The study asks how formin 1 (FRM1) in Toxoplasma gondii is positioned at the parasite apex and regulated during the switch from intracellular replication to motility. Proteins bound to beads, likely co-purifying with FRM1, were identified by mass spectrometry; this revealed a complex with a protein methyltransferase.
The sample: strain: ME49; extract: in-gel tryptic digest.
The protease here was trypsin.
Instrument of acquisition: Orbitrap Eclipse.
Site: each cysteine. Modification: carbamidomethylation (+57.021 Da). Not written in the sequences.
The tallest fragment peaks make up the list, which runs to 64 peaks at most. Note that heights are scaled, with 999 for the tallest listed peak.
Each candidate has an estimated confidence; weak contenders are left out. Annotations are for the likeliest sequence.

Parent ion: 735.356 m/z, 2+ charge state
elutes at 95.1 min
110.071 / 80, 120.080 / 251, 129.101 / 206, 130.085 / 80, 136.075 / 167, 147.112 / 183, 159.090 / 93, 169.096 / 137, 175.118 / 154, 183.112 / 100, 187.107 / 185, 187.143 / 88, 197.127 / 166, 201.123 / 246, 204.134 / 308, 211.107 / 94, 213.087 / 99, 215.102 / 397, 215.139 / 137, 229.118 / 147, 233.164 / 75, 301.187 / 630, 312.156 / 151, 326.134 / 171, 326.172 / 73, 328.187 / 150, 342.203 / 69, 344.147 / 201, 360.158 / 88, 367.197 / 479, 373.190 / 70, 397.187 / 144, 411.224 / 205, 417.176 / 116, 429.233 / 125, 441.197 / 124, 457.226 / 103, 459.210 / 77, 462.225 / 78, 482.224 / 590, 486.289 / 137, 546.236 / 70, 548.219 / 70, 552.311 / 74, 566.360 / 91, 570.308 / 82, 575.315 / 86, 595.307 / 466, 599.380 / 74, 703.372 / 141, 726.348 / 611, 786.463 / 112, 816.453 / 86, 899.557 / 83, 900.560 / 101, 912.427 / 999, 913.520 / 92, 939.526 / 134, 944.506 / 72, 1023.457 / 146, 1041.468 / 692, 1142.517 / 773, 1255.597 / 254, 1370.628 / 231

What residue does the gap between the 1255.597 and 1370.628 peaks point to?
The spacing of 115.031 matches aspartate (D), whose residue mass is 115.027.

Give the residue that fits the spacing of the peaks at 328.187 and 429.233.
With a residue mass of 101.048, threonine (T) matches the gap of 101.046.

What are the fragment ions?
129.101 (y1-H2O), 130.085 (y1-NH3), 136.075 (immonium Y), 147.112 (y1), 159.090 (immonium W), 187.107 (a2), 187.143 (internal LT-CO), 197.127 (internal LT-H2O), 201.123 (internal DL-CO), 204.134 (y2), 215.102 (b2), 215.139 (internal LT), 229.118 (internal DL), 328.187 (b3), 360.158 (internal MID), 367.197 (y3), 411.224 (b4-H2O), 417.176 (internal TEW), 429.233 (b4), 459.210 (internal DLTE), 482.224 (y4), 546.236 (internal WMID), 548.219 (internal TEWM), 595.307 (y5), 726.348 (y6), 912.427 (y7), 1023.457 (y8-H2O), 1041.468 (y8), 1142.517 (y9), 1255.597 (y10), 1370.628 (y11)

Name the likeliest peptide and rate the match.
VDLTEWMIDYGK (0.99)